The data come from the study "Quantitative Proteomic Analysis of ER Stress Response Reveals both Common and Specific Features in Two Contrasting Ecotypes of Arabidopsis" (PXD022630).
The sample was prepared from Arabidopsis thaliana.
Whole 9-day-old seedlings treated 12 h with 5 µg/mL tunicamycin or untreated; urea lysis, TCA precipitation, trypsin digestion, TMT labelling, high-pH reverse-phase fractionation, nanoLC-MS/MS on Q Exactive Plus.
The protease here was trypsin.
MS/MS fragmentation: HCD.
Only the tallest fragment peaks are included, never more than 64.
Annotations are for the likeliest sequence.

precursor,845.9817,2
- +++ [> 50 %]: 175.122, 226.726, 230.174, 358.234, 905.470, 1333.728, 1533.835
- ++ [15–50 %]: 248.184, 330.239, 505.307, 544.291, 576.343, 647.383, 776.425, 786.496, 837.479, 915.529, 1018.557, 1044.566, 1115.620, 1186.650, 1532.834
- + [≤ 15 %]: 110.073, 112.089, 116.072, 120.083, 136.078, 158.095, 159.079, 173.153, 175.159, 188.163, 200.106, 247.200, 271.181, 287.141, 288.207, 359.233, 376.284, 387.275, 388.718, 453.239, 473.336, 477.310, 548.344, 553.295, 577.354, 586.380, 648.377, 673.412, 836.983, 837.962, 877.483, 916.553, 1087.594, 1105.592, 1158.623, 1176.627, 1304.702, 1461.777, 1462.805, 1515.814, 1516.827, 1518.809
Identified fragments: y1 (175.122); y2 (288.207); y3 (387.275); y5 (586.380); y6 (673.412); y7 (786.496); y8 (915.529); y10 (1115.620); y11 (1186.650); y12 (1333.728); b1 (358.234); b2 (505.307); b3 (576.343); b4 (647.383); b5 (776.425); b6 (905.470); b7 (1018.557); b8 (1105.592); b9 (1176.627); b10 (1304.702); b12 (1516.827); y1-17 (158.095); y2-17 (271.181); b8-18 (1087.594); b9-18 (1158.623); a1 (330.239); a2 (477.310); a3 (548.344); a6 (877.483); precursor-18^2+ (836.983); precursor-17^2+ (837.479); internal SA (159.079); internal AQ (200.106); internal SAQ (287.141); imm. R-17 (112.089); imm. F (120.083); cleaved tag (230.174); b1 M+1 (359.233); b3 M+1 (577.354); b4 M+1 (648.377)
Top hit: [+229.1629]-QFAAEEISAQVLR (prob. 99%)
Mods: a TMT 6/10/11-plex tag on the N-terminus
Elemental formula: C72[13C]4H124N19[15N]O23
Calculated monoisotopic mass: 1689.9253 Da
Precursor mass error: +13.9 ppm
Explained intensity: 71%
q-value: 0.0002